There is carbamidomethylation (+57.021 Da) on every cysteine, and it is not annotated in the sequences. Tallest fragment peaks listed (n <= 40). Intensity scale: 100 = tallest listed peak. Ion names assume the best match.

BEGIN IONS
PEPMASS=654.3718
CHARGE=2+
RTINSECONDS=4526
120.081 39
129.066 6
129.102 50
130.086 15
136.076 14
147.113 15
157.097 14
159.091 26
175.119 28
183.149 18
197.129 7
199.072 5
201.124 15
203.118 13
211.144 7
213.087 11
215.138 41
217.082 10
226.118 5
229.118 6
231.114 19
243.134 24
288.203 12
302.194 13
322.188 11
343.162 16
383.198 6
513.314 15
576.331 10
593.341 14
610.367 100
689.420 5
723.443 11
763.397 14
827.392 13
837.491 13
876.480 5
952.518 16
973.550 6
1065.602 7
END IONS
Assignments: y1 +R 175.119; y2 +L 288.203; y4 +PQ 513.314; y5 +P 610.367; y6 +L 723.443; y7 +N 837.491; y8 +D 952.518; y9 +L 1065.602; b2 +EL 243.134; y5-NH3 593.341; a2 215.138; int(LP-CO) 183.149; int(LD-CO) 201.124; int(LP) 211.144; int(PQ) 226.118; int(LD) 229.118; int(LDN) 343.162
Best match: ELLDNLPPQLR
Confidence: 0.99
PTMs: none
Matched intensity: 52%
Bonds covered: 8 of 10
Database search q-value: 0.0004
Source protein: Plastid lipid-associated protein/fibrillin conserved domain-containing protein (PTTT1_LOCUS54028, A0A8J9SJ76)
Taxon: Phaeodactylum tricornutum
Observed mass: 1306.729 Da

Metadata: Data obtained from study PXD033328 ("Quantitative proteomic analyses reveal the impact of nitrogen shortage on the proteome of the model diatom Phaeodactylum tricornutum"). The sample is from Phaeodactylum tricornutum. Sample details: strain: Pt1 CCMP2561; material: cells; time: 7 days. The protein sample was treated with trypsin for digestion. The instrument in this experiment was Q Exactive HF; ions were fragmented by HCD.